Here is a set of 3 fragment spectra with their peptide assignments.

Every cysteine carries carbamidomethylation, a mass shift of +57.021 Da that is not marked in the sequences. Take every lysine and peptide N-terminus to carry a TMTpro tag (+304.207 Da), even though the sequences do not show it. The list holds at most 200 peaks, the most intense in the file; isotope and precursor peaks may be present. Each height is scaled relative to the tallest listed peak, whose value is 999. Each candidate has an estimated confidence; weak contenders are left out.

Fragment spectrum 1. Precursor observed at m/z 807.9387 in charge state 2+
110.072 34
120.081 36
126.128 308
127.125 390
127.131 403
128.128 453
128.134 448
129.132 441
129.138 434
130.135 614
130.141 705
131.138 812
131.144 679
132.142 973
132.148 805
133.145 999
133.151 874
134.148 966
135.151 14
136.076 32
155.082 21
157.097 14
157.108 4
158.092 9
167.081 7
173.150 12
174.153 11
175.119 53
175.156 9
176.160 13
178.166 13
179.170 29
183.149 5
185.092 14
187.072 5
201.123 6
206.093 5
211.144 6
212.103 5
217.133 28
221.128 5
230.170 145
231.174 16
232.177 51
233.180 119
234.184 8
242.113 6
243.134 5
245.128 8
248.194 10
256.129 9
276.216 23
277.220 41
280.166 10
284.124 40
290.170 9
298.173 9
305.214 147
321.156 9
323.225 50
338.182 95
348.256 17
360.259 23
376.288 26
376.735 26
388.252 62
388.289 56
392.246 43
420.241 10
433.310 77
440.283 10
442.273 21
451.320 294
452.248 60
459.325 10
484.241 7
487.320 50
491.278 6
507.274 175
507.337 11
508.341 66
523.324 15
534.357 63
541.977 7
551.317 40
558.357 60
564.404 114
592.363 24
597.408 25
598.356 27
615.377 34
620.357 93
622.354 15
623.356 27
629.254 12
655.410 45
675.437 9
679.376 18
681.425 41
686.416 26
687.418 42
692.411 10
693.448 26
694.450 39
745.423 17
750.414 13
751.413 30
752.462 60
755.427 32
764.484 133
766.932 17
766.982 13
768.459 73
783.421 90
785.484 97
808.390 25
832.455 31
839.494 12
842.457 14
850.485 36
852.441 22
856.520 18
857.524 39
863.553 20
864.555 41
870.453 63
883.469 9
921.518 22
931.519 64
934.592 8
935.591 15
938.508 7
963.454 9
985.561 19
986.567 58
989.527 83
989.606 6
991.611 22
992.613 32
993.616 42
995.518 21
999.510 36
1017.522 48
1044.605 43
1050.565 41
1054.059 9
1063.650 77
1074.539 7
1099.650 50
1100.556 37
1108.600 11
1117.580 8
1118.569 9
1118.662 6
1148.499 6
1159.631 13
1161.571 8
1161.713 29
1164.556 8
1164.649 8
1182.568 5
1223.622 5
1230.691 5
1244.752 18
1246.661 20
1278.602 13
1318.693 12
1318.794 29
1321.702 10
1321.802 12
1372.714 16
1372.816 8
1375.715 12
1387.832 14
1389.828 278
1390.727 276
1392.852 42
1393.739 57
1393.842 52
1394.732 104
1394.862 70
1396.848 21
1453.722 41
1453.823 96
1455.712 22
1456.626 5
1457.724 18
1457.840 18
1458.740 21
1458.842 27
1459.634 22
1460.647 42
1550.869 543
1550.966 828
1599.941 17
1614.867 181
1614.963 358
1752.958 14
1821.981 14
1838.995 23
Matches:
  SDIYSFM(+15.99)K | 90%
Monoisotopic mass: 1613.8620 Da | Bonds covered: 7 of 7
Marked peaks: 120.08 is F immonium; 126.13 is reporter; 127.13 is reporter; 127.13 is reporter; 128.13 is reporter; 128.13 is reporter; 129.13 is reporter; 129.14 is reporter; 130.14 is reporter; 130.14 is reporter; 131.14 is reporter; 131.14 is reporter; 132.14 is reporter; 132.15 is reporter; 133.15 is reporter; 133.15 is reporter; 134.15 is reporter; 135.15 is reporter; 136.08 is Y immonium; 305.21 is whole tag; 392.25 is b1; 433.31 is y1-H2O; 451.32 is y1; 507.27 is b2; 534.36 is y2-CH4SO; 592.36 is a3; 598.36 is y2; 620.36 is b3; 681.43 is y3-CH4SO; 745.42 is y3; 755.43 is a4; 768.46 is y4-CH4SO; 783.42 is b4; 832.46 is y4; 842.46 is a5; 852.44 is b5-H2O; 870.45 is b5; 931.52 is y5-CH4SO; 989.53 is a6; 995.52 is y5; 999.51 is b6-H2O; 1017.52 is b6; 1044.61 is y6-CH4SO; 1100.56 is b7-CH4SO; 1108.60 is y6; 1159.63 is y7-CH4SO; 1164.56 is b7; 1223.62 is y7; 1614.87 is precursor

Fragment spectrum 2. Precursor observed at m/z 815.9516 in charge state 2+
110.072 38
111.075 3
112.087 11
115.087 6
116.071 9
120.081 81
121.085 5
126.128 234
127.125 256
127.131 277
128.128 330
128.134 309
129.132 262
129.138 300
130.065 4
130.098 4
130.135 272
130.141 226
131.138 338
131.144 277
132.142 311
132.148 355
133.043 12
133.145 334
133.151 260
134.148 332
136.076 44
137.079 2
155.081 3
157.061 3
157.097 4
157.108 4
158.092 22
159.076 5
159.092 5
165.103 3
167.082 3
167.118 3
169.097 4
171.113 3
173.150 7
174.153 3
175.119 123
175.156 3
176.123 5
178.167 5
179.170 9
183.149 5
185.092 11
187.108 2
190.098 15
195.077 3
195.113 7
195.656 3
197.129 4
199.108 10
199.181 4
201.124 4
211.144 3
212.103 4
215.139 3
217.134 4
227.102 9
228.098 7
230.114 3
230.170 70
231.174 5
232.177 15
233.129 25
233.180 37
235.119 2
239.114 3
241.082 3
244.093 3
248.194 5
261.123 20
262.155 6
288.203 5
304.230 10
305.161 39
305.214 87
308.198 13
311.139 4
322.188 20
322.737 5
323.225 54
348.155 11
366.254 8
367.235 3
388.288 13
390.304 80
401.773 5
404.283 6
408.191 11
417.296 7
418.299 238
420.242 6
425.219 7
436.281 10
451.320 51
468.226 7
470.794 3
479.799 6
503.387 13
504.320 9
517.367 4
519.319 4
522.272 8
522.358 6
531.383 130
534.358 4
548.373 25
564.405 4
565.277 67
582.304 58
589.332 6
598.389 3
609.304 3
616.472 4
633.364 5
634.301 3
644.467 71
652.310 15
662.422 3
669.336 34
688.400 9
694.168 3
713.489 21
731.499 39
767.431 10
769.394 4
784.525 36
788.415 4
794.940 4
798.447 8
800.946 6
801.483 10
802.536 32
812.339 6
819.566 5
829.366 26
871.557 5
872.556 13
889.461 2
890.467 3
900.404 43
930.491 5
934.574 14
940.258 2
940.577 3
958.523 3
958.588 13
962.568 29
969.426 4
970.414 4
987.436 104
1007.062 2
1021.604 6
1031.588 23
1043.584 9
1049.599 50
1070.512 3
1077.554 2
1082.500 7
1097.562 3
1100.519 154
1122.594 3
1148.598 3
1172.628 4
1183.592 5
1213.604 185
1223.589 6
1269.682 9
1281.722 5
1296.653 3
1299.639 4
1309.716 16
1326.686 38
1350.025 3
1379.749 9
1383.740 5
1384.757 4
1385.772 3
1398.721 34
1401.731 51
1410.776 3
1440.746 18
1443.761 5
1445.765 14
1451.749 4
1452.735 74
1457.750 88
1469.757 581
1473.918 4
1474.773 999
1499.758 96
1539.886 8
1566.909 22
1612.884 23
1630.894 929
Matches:
  LILSACSPYFR | 99%
Monoisotopic mass: 1629.8873 Da | Bonds covered: 9 of 10
Marked peaks: 112.09 is R-NH3 immonium; 120.08 is F immonium; 121.09 is F immonium+i; 126.13 is reporter; 127.13 is reporter; 127.13 is reporter; 128.13 is reporter; 128.13 is reporter; 129.13 is reporter; 129.14 is reporter; 130.14 is reporter; 130.14 is reporter; 131.14 is reporter; 131.14 is reporter; 132.14 is reporter; 132.15 is reporter; 133.04 is C(cam) immonium; 133.15 is reporter; 133.15 is reporter; 134.15 is reporter; 136.08 is Y immonium; 137.08 is Y immonium+i; 157.11 is y1-H2O; 158.09 is y1-NH3; 175.12 is y1; 176.12 is y1+i; 305.16 is y2-NH3; 305.21 is whole tag; 322.19 is y2; 348.16 is int SPY; 390.30 is a1; 408.19 is int PYF; 418.30 is b1; 468.23 is y3-NH3; 503.39 is a2; 531.38 is b2; 565.28 is y4-NH3; 582.30 is y4; 616.47 is a3; 644.47 is b3; 652.31 is y5-NH3; 669.34 is y5; 713.49 is b4-H2O; 731.50 is b4; 784.53 is b5-H2O; 802.54 is b5; 812.34 is y6-NH3; 829.37 is y6; 900.40 is y7; 934.57 is a6; 962.57 is b6; 969.43 is y8-H2O; 970.41 is y8-NH3; 987.44 is y8; 1021.60 is a7; 1031.59 is b7-H2O; 1049.60 is b7; 1082.50 is y9-H2O; 1100.52 is y9; 1213.60 is y10; 1281.72 is a9; 1309.72 is b9; 1630.89 is precursor

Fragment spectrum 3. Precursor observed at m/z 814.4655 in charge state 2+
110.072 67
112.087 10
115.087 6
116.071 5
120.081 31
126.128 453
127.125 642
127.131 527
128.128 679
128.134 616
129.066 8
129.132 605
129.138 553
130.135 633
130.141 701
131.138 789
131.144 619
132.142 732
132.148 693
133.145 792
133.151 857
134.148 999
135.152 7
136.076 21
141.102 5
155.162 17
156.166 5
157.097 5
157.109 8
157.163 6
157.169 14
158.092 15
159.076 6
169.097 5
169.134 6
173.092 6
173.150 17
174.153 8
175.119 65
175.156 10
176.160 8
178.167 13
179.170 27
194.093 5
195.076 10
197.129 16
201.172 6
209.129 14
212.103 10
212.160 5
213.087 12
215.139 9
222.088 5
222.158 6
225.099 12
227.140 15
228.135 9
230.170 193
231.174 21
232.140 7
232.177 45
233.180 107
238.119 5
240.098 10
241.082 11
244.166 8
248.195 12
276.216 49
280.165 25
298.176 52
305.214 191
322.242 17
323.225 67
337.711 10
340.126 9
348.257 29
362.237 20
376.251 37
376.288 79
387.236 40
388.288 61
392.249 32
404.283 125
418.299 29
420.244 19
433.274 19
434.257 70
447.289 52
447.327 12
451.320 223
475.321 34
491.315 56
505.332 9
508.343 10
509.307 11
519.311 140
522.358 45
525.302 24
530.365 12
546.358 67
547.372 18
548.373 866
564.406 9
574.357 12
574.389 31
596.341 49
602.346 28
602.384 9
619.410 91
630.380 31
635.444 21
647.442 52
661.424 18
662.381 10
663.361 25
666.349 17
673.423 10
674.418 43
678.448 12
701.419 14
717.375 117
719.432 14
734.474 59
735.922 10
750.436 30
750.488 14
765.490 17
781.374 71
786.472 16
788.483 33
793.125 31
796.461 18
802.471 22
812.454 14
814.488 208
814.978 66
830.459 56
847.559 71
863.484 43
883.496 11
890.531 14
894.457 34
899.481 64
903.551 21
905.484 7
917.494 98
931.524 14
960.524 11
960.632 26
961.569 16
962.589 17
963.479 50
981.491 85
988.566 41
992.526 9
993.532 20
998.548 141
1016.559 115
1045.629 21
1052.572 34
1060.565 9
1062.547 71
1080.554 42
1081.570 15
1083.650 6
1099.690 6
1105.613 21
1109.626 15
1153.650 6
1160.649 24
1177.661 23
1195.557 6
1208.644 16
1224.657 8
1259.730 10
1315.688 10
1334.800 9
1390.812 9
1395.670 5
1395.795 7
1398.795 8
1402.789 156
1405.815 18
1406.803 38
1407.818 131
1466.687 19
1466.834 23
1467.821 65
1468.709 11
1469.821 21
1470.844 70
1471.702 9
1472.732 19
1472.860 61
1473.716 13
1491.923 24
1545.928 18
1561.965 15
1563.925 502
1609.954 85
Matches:
  VDM(+15.99)DLSVPK | 99%
Monoisotopic mass: 1626.9148 Da | Bonds covered: 8 of 8
Marked peaks: 126.13 is reporter; 127.13 is reporter; 127.13 is reporter; 128.13 is reporter; 128.13 is reporter; 129.13 is reporter; 129.14 is reporter; 130.14 is reporter; 130.14 is reporter; 131.14 is reporter; 131.14 is reporter; 132.14 is reporter; 132.15 is reporter; 133.15 is reporter; 133.15 is reporter; 134.15 is reporter; 135.15 is reporter; 305.21 is whole tag; 376.29 is a1; 404.28 is b1; 451.32 is y1; 491.32 is a2; 519.31 is b2; 530.37 is y2-H2O; 548.37 is y2; 602.35 is b3-CH4SO; 647.44 is y3; 666.35 is b3; 717.38 is b4-CH4SO; 734.47 is y4; 781.37 is b4; 830.46 is b5-CH4SO; 847.56 is y5; 894.46 is b5; 917.49 is b6-CH4SO; 962.59 is y6; 963.48 is b6-H2O; 981.49 is b6; 1016.56 is b7-CH4SO; 1045.63 is y7-CH4SO; 1062.55 is b7-H2O; 1080.55 is b7; 1109.63 is y7; 1160.65 is y8-CH4SO; 1224.66 is y8

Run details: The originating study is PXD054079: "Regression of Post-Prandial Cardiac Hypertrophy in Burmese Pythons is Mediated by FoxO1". The sample was sourced from Python bivittatus. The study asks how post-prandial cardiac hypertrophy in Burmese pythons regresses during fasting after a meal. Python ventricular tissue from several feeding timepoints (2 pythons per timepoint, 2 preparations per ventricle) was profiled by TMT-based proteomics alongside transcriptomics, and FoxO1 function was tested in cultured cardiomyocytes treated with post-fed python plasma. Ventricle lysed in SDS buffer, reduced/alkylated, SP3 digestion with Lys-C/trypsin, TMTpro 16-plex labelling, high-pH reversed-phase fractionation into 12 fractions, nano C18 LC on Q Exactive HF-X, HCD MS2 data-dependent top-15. Cleaved with trypsin. Acquisition was done on Q Exactive HF-X. Peaks come from MaxQuant's processed lists, in which most multiply charged fragments are given as 1+.